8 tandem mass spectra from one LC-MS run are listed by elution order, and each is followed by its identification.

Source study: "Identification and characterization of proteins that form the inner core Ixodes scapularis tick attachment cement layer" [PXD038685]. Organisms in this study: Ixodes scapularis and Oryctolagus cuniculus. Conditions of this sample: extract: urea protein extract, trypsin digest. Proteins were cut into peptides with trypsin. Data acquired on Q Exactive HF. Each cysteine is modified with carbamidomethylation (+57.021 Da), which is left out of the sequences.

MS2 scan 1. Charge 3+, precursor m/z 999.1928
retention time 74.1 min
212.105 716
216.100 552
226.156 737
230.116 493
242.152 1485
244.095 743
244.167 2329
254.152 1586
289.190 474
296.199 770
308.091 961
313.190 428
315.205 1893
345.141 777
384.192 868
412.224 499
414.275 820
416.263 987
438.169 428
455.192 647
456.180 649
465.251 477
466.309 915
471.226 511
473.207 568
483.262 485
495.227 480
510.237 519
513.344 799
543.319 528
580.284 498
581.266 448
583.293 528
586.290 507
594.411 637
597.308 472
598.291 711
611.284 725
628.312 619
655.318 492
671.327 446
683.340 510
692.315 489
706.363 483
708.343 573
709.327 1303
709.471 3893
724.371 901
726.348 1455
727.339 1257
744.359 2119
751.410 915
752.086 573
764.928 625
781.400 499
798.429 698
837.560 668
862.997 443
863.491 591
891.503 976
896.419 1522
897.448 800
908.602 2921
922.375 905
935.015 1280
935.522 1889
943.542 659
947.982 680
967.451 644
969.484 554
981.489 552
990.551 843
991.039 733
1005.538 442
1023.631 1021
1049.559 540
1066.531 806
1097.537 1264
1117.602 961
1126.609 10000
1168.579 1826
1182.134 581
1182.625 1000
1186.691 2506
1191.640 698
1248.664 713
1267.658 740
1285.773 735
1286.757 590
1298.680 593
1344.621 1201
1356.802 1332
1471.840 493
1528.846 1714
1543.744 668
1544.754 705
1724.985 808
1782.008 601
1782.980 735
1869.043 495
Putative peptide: ASIQTNEPGTQSGPVGDAVYDAKPVVVAPK (high)
Mods: none; Molecular formula: C131H211N35O45; Error: +8.9 ppm; Measured neutral mass: 2994.557 Da
Explained peaks: int. QT-H2O at 212.105; int. TN at 216.100; y2-H2O at 226.156; int. QT at 230.116; int. IQ at 242.152; int. NE at 244.095; y2 at 244.167; b3-H2O at 254.152; int. PVV at 296.199; y3 at 315.205; int. PGTQ at 384.192; int. DAKP at 412.224; y4 at 414.275; int. PVVVA at 466.309; int. PGTQS at 471.226; int. QTNE at 473.207; b5-H2O at 483.262; y5 at 513.344; b6-H2O at 597.308; b6-NH3 at 598.291; y7 at 709.471; b7-H2O at 726.348; b7-NH3 at 727.339; b7 at 744.359; y15++ at 764.928; y8 at 837.560; y17++ at 862.997; y17++ M+1 at 863.491; y18++ at 891.503; y9 at 908.602; y19++ at 935.015; y19++ M+1 at 935.522; b10-H2O at 981.489; y20-NH3++ at 990.551; y10 at 1023.631; y21++ at 1049.559; y23-H2O++ at 1117.602; y23++ at 1126.609; y24-H2O++ at 1182.134; y24-NH3++ at 1182.625; y11 at 1186.691; y12 at 1285.773; y26++ at 1298.680; y13 at 1356.802; y14 at 1471.840; y15 at 1528.846; y17 at 1724.985; y18 at 1782.008; y19 at 1869.043

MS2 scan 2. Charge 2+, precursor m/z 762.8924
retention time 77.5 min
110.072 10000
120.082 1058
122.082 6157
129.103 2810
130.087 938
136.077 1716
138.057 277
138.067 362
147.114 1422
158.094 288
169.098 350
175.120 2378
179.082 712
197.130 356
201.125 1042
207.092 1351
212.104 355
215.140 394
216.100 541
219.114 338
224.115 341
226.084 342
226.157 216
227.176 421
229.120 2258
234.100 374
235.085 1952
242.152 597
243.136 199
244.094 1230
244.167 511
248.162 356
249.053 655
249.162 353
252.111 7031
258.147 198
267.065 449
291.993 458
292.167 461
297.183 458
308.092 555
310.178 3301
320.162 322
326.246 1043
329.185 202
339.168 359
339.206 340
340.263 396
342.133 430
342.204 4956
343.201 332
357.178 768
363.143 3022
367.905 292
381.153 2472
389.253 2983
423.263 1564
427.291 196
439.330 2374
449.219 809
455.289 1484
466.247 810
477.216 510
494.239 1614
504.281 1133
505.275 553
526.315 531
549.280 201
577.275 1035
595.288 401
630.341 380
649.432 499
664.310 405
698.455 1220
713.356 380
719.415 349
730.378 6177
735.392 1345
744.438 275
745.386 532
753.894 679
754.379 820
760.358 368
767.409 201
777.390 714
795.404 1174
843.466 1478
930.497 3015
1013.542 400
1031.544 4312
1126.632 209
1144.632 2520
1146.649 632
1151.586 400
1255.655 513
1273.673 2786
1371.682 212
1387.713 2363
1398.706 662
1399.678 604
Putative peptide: HNELTSLPEDLTR (high)
Mods: none; Molecular formula: C64H105N19O24; Error: +8.0 ppm; Measured neutral mass: 1523.770 Da
Explained peaks: imm. H at 110.072; y1-NH3 at 158.094; y1 at 175.120; int. LT-H2O at 197.130; int. SL at 201.125; int. LT at 215.140; int. NE-CO at 216.100; a2 at 224.115; int. NE-H2O at 226.084; int. DL at 229.120; b2-H2O at 234.100; b2-NH3 at 235.085; int. EL at 243.136; int. NE at 244.094; b2 at 252.111; int. PED at 342.133; y6-NH3++ at 357.178; b3-H2O at 363.143; b3 at 381.153; y3 at 389.253; a4 at 466.247; b4-NH3 at 477.216; b4 at 494.239; y4 at 504.281; b5-H2O at 577.275; b5 at 595.288; b6-H2O at 664.310; y6-NH3 at 713.356; y6 at 730.378; p-NH3++ at 754.379; a7 at 767.409; b7-H2O at 777.390; b7 at 795.404; y7 at 843.466; y8 at 930.497; y9-H2O at 1013.542; y9 at 1031.544; y10 at 1144.632; y11-H2O at 1255.655; y11 at 1273.673; y12 at 1387.713

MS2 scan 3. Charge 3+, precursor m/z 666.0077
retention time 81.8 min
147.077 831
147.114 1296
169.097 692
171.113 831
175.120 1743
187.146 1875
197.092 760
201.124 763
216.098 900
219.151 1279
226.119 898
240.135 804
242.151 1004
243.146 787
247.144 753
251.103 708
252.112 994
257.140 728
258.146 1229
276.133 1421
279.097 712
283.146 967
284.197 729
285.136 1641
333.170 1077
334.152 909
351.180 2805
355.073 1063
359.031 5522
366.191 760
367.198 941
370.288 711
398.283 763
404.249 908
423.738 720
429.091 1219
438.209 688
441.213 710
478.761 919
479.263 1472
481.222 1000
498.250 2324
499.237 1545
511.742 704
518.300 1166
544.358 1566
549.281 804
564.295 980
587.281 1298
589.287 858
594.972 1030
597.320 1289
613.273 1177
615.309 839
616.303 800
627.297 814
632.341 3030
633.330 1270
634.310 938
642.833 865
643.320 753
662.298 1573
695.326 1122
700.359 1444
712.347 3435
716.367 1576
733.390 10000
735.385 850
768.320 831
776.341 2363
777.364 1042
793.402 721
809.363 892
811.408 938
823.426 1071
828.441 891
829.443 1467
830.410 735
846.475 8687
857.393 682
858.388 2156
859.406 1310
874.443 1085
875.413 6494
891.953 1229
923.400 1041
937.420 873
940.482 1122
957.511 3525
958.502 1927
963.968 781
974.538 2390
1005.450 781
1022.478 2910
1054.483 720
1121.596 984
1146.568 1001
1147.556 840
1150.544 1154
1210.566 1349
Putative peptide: VNHFVDYFQLTNNKEK (high)
Mods: none; Molecular formula: C91H134N24O27; Error: +8.1 ppm; Measured neutral mass: 1995.001 Da
Explained peaks: y1 at 147.114; b2-NH3 at 197.092; int. TN at 216.098; int. FV-CO at 219.151; int. QL at 242.151; int. NK at 243.146; int. FV at 247.144; int. DY-CO at 251.103; int. NH at 252.112; int. HF-CO at 257.140; y2-H2O at 258.146; int. DY at 279.097; int. HF at 285.136; b3-H2O at 333.170; b3-NH3 at 334.152; b3 at 351.180; y6++ at 367.198; y3 at 404.249; y7++ at 423.738; b7++ at 438.209; y8-H2O++ at 478.761; y8-NH3++ at 479.263; b4-NH3 at 481.222; b4 at 498.250; int. HFVD at 499.237; b8++ at 511.742; y4 at 518.300; y13+++ at 549.281; y14+++ at 594.972; b5 at 597.320; y5-NH3 at 615.309; y5 at 632.341; y10++ at 642.833; b6-NH3 at 695.326; y11++ at 700.359; b6 at 712.347; y6-NH3 at 716.367; y6 at 733.390; y13++ at 823.426; y7-NH3 at 829.443; y7 at 846.475; b7-H2O at 857.393; b7-NH3 at 858.388; b7 at 875.413; y14++ at 891.953; y8-NH3 at 957.511; y8 at 974.538; b8-NH3 at 1005.450; b8 at 1022.478; y9 at 1121.596; b9 at 1150.544

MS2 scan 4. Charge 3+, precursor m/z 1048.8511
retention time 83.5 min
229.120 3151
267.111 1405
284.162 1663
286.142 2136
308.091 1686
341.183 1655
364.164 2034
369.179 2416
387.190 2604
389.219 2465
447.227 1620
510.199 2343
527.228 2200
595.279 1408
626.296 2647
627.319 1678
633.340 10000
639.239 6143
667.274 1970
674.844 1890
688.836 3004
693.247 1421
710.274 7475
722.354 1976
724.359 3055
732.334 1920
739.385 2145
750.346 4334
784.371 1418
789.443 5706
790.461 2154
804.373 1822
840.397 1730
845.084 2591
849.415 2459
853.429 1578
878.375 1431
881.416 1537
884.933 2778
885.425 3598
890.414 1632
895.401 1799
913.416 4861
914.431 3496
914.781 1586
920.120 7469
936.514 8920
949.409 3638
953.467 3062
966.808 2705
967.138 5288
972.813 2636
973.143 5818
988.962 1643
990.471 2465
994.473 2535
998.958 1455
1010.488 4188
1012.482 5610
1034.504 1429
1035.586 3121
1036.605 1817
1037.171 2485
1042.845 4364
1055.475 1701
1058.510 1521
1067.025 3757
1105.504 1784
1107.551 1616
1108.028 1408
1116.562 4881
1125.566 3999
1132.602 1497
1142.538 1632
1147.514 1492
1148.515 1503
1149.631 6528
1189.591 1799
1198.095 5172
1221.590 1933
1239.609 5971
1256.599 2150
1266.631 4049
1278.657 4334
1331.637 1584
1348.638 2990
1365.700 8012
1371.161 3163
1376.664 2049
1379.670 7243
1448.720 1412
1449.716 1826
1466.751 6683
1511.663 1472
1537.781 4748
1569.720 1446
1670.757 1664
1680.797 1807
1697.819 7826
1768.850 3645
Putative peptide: LDGTPEHYVINHACATSENVFRPFGQGK (fairly high)
Mods: only the fixed ones; Molecular formula: C138H206N40O43S; Error: +13.7 ppm; Measured neutral mass: 3143.531 Da
Explained peaks: b2 at 229.120; int. EH at 267.111; b3 at 286.142; int. PEH at 364.164; b4-H2O at 369.179; b4 at 387.190; y4 at 389.219; int. PEHY at 527.228; b6-H2O at 595.279; int. PEHYV at 626.296; y6 at 633.340; y12-NH3++ at 674.844; b12++ at 688.836; a7 at 722.354; b13++ at 724.359; b7-H2O at 732.334; int. PEHYVI at 739.385; b7 at 750.346; y7 at 789.443; b14++ at 804.373; y15++ at 849.415; b16-H2O++ at 881.416; y16++ at 884.933; b16++ at 890.414; b8-H2O at 895.401; b8 at 913.416; y8 at 936.514; y17++ at 953.467; y26+++ at 972.813; y26+++ M+1 at 973.143; b9-H2O at 994.473; y18++ at 1010.488; b9 at 1012.482; y9 at 1035.586; p-H2O+++ at 1042.845; b19++ at 1055.475; y19-NH3++ at 1058.510; y19++ at 1067.025; b10-H2O at 1107.551; y20++ at 1116.562; b10 at 1125.566; y10-NH3 at 1132.602; y10 at 1149.631; y21-NH3++ at 1189.591; y21++ at 1198.095; b11-H2O at 1221.590; b11 at 1239.609; b22++ at 1256.599; y22++ at 1266.631; y11 at 1278.657; y12 at 1365.700; y24-NH3++ at 1371.161; b12 at 1376.664; y24++ at 1379.670; y13-NH3 at 1449.716; y13 at 1466.751; y14 at 1537.781; y15-NH3 at 1680.797; y15 at 1697.819; y16 at 1768.850

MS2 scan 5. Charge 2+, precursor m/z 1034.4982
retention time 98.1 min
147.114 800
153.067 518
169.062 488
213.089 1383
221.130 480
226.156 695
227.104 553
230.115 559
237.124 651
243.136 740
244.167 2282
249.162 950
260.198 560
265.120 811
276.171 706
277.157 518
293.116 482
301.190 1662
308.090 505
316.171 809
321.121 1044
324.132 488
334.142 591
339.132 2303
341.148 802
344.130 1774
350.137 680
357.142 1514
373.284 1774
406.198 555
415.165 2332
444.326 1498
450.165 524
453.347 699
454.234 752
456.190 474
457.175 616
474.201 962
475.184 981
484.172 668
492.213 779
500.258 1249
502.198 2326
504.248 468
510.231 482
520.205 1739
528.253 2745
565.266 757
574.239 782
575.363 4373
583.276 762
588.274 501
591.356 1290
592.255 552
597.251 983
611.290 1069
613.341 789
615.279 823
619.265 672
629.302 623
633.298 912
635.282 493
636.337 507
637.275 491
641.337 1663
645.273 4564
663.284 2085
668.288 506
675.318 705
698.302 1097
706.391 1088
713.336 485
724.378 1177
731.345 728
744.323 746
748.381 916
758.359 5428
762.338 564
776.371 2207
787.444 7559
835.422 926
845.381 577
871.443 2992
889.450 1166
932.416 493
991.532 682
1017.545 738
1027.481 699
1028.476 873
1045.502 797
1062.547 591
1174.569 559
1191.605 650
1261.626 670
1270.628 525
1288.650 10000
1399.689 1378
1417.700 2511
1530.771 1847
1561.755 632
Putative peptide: EGSTYLEPENIEDFSLPK (high)
Mods: none; Molecular formula: C92H138N20O34; Error: +6.5 ppm; Measured neutral mass: 2066.982 Da
Explained peaks: y1 at 147.114; b2-H2O at 169.062; y2-H2O at 226.156; y2 at 244.167; int. PEN at 341.148; int. DFS at 350.137; b4-H2O at 357.142; int. YLE at 406.198; int. PENI at 454.234; b5-H2O at 520.205; int. PENIE at 583.276; y5 at 591.356; b6-H2O at 633.298; int. PENIED at 698.302; y6 at 706.391; b7-H2O at 762.338; y7 at 835.422; y15-NH3++ at 889.450; y9-NH3 at 1045.502; y9 at 1062.547; y10-NH3 at 1174.569; y10 at 1191.605; y11-H2O at 1270.628; y11 at 1288.650; y12-H2O at 1399.689; y12 at 1417.700; y13 at 1530.771

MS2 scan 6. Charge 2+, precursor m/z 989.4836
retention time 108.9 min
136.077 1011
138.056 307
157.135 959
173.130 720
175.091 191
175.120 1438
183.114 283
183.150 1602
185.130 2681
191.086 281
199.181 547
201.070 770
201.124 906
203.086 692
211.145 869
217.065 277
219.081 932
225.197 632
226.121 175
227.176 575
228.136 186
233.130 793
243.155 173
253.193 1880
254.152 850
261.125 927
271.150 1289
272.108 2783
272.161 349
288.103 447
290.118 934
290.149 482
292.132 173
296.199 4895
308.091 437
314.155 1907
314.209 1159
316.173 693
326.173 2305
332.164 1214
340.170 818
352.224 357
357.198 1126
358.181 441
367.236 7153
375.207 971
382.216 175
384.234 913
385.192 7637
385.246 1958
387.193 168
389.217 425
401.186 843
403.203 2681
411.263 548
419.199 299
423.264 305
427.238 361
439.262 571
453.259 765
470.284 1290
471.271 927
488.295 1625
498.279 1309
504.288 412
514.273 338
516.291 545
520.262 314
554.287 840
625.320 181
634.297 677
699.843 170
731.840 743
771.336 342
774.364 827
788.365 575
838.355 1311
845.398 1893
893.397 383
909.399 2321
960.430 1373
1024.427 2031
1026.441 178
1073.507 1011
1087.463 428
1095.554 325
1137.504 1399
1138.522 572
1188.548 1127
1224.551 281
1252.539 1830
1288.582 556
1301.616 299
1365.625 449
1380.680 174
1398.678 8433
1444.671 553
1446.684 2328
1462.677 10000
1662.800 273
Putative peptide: IAMSIPIDIDAGM[Oxidation]NMVDR (high)
Mods: oxidation on M13; Molecular formula: C82H140N22O28S3; Error: +7.9 ppm; Measured neutral mass: 1976.953 Da
Explained peaks: a2 at 157.135; y1 at 175.120; b2 at 185.130; int. AMS-H2O at 272.108; int. AMS at 290.118; y2 at 290.149; int. MSI-H2O at 314.155; b3 at 316.173; int. PID at 326.173; int. MSI at 332.164; a4 at 375.207; b4-H2O at 385.192; y3 at 389.217; b4 at 403.203; int. SIPI at 411.263; a5 at 488.295; b5-H2O at 498.279; b5 at 516.291; y4 at 520.262; int. PIDID at 554.287; int. PIDIDA at 625.320; y5 at 634.297; y13-CH4SO++ at 699.843; y13++ at 731.840; y7-CH4SO at 774.364; y7 at 838.355; y8-CH4SO at 845.398; y8 at 909.399; y9-CH4SO at 960.430; y9 at 1024.427; y10-CH4SO at 1073.507; y10 at 1137.504; y11 at 1252.539; y12-CH4SO at 1301.616; y12 at 1365.625; y13-CH4SO at 1398.678; y13-H2O at 1444.671; y13 at 1462.677; y15 at 1662.800

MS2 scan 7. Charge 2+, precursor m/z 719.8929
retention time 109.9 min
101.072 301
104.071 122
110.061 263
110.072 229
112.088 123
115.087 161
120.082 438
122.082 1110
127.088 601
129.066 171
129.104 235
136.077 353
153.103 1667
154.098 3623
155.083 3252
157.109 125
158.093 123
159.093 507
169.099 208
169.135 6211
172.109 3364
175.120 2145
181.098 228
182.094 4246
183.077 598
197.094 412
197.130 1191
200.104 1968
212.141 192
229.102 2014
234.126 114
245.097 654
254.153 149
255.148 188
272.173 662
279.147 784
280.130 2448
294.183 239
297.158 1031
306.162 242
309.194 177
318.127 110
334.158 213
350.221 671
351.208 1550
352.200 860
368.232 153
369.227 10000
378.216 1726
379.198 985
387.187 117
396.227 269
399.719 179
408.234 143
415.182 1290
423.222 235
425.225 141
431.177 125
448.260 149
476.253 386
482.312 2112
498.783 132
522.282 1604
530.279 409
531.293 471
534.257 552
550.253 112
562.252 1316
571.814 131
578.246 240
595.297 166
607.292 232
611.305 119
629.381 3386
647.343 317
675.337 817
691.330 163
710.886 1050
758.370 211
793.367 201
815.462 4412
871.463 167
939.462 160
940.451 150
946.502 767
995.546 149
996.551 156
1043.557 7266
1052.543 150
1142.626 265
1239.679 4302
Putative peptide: QAPVPMWFIPPR (high)
Mods: none; Molecular formula: C70H103N17O14S; Error: +8.4 ppm; Measured neutral mass: 1437.771 Da
Explained peaks: a1 at 101.072; imm. R-NH3 at 112.088; imm. F at 120.082; y1-H2O at 157.109; y1-NH3 at 158.093; imm. W at 159.093; int. AP at 169.099; int. PV-CO at 169.135; a2 at 172.109; y1 at 175.120; b2-H2O at 182.094; b2-NH3 at 183.077; int. PV at 197.130; b2 at 200.104; int. PM at 229.102; y2-NH3 at 255.148; y2 at 272.173; b3-H2O at 279.147; b3-NH3 at 280.130; int. PVP at 294.183; b3 at 297.158; int. WF-CO at 306.162; int. MW at 318.127; int. WF at 334.158; y3-NH3 at 352.200; a4 at 368.232; y3 at 369.227; b4-H2O at 378.216; b4-NH3 at 379.198; b4 at 396.227; y6-NH3++ at 399.719; y6++ at 408.234; int. PMW at 415.182; int. PVPM at 425.225; b5-NH3 at 476.253; y4 at 482.312; y8++ at 522.282; int. PMWF at 562.252; y9++ at 571.814; b6-NH3 at 607.292; int. PVPMW at 611.305; y5 at 629.381; y11-NH3++ at 647.343; int. PMWFI at 675.337; p-H2O++ at 710.886; int. PVPMWF at 758.370; y6 at 815.462; b8-H2O at 939.462; b8-NH3 at 940.451; y7 at 946.502; y8 at 1043.557; b9-H2O at 1052.543; y9 at 1142.626; y10 at 1239.679

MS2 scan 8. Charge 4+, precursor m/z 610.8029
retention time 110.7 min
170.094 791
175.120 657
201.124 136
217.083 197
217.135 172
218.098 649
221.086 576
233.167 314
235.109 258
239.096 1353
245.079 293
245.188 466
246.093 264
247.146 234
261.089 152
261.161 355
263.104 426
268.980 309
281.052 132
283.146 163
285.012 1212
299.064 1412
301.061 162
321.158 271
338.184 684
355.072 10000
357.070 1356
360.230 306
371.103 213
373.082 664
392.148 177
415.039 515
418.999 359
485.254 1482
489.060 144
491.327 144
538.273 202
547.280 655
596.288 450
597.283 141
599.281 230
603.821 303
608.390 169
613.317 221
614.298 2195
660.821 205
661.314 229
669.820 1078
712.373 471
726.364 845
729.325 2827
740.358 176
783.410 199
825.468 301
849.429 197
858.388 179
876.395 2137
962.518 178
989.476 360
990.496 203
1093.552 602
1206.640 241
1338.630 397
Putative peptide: NMPFHIREPSEILFDEFYR (high)
Mods: none; Molecular formula: C113H162N28O31S; Error: +5.9 ppm; Measured neutral mass: 2439.182 Da
Explained peaks: y1 at 175.120; a2 at 218.098; b2 at 246.093; y2-NH3 at 321.158; y2 at 338.184; int. FDE at 392.148; y3 at 485.254; y4-H2O at 596.288; y4 at 614.298; b11-H2O++ at 660.821; b11-NH3++ at 661.314; b11++ at 669.820; b12++ at 726.364; y5 at 729.325; b6 at 740.358; y6-H2O at 858.388; y6 at 876.395; y7 at 989.476; b11 at 1338.630